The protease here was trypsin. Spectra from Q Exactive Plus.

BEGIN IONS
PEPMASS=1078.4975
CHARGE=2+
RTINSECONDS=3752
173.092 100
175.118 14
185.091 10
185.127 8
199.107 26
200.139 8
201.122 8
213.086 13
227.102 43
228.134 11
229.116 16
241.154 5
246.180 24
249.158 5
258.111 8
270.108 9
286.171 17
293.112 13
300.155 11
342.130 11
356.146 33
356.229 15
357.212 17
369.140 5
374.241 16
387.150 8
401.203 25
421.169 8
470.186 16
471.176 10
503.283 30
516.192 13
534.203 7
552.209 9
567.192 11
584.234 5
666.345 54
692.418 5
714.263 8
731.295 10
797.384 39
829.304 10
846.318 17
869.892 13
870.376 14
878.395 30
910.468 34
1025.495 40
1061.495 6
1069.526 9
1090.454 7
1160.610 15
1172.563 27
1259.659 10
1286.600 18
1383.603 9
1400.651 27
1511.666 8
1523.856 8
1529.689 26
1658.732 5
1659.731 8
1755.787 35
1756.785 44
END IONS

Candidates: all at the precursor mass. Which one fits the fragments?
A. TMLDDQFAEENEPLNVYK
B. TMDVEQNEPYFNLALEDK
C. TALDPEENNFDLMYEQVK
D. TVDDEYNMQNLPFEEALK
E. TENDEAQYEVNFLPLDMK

Option: C; peptide: TALDPEENNFDLMYEQVK.

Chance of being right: 99%
What each peak is:
173.09  b2
666.35  y5
1756.79  y14 iso1
227.10  PE internal
1025.50  y8
797.38  y6
1755.79  y14
910.47  y7
356.15  PEE internal
503.28  y4
878.40  y14²⁺
1172.56  y9
1400.65  y11
199.11  PE-CO internal
1529.69  y12
401.20  b4
246.18  y2
1286.60  y10
357.21  y3-NH3
374.24  y3
229.12  LD internal
470.19  PEEN internal
356.23  y3-H2O
870.38  b8
293.11  YE internal
213.09  DP internal
342.13  DPE internal
228.13  QV internal
300.16  ALD internal
731.30  PEENNF internal
185.09  DP-CO internal
552.21  MYEQ internal
185.13  AL internal
1659.73  y13 iso1
421.17  YEQ internal
201.12  LD-CO internal
200.14  QV-CO internal
1658.73  y13
584.23  PEENN internal